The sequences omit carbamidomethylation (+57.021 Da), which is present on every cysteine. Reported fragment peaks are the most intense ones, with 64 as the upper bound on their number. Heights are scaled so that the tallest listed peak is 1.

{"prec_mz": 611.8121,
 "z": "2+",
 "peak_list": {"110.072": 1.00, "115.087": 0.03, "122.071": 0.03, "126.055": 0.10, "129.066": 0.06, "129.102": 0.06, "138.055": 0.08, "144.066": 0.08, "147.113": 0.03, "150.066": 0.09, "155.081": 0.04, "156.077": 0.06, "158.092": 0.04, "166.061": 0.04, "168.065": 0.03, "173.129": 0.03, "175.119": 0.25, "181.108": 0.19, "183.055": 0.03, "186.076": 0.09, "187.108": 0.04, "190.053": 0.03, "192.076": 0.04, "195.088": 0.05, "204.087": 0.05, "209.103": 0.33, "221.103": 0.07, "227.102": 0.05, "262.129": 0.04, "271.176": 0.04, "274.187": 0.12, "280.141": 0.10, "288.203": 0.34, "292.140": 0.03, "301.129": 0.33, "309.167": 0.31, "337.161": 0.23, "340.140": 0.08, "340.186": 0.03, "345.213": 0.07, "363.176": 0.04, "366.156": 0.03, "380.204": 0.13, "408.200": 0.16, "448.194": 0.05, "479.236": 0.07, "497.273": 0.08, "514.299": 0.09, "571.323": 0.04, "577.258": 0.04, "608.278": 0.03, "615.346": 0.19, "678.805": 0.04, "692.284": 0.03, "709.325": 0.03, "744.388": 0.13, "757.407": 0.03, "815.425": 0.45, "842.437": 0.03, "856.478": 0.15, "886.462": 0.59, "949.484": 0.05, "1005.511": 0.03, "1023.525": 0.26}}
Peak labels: imm(H) 110.072; b2 129.066; y1-NH3 158.092; y1 175.119; internal AH-CO 181.108; internal AH 209.103; internal PE 227.102; y2-NH3 271.176; internal AAH 280.141; y2 288.203; a4 309.167; b4 337.161; internal PEL 340.186; a5 380.204; b5 408.200; b6 479.236; y4-NH3 497.273; y4 514.299; b7 608.278; y5 615.346; b8 709.325; y6 744.388; y7 815.425; y8 886.462; y9-H2O 1005.511; y9 1023.525
Interpretation: GAAHAAETPELR
P(correct): 0.99
Molecular formula: C51H83N17O18; Monoisotopic mass: 1221.6102 Da; Backbone bonds with an ion: 9 of 11; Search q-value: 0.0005; Residues the ladder does not order: G1-A2, P9-E10

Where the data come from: The study covers Spodoptera frugiperda and Trichoplusia ni. Experimental condition: strain: Sf21; material: cells; extract: tryptic peptides, high pH reversed-phase prefractionated; method: MaxQuant Andromeda peak list, HCD FTMS. The peptides result from digestion with trypsin. Fragments with a clear isotope pattern were recalculated as singly charged ions.